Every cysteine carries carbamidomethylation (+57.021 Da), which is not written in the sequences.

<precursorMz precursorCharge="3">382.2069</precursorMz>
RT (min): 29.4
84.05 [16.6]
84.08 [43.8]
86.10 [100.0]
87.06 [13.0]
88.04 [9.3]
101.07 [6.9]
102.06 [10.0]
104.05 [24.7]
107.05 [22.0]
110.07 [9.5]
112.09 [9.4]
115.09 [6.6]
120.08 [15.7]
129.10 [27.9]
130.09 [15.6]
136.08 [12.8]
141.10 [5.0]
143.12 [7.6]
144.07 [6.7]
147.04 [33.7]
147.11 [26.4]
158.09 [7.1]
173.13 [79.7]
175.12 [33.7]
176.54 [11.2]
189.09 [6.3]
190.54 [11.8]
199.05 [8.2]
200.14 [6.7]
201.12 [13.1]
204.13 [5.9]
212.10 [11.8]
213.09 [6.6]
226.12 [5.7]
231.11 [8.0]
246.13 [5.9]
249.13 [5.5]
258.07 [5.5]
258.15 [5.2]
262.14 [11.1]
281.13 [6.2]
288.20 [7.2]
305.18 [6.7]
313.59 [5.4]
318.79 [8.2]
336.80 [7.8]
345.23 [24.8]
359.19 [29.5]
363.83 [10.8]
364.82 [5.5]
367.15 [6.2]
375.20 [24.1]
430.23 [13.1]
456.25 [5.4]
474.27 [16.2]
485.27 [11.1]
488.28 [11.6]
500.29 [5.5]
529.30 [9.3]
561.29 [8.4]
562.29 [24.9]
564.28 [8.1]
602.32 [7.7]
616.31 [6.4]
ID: KNEIMVAPDK
Certainty: 99%
Competing matches: none found
Elemental formula: C49H85N13O16S
Monoisotopic mass: 1143.5958 Da
Error: +2.7 ppm
Explained intensity: 40%
Cleavages seen: 6 of 9
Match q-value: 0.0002
Protein's organism: Homo sapiens
Precursor neutral mass: 1143.599 Da
Order not shown by the fragments: K1-I4
Fragment ions: {"86.10": "imm L/I", "84.08": "imm K-NH3", "359.19": "y3", "129.10": "y1-H2O", "147.11": "y1", "104.05": "imm M", "84.05": "imm E-H2O", "130.09": "y1-NH3", "430.23": "y4", "87.06": "imm N", "262.14": "y2", "485.27": "b4", "102.06": "imm E", "88.04": "imm D", "529.30": "y5", "616.31": "b5", "226.12": "b2-NH3"}

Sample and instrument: Species sampled: Homo sapiens. The study maps proteins released by human myeloid cells undergoing TNF-induced apoptosis or necroptosis using label-free proteomics in time-course experiments. These runs are total proteomes of cells treated with vehicle, a caspase inhibitor, or TNF plus a SMAC mimetic for 1 to 7 hours. Sample conditions: time: 7 h; method: label-free. Proteolysis was carried out with trypsin. Frag. method: HCD.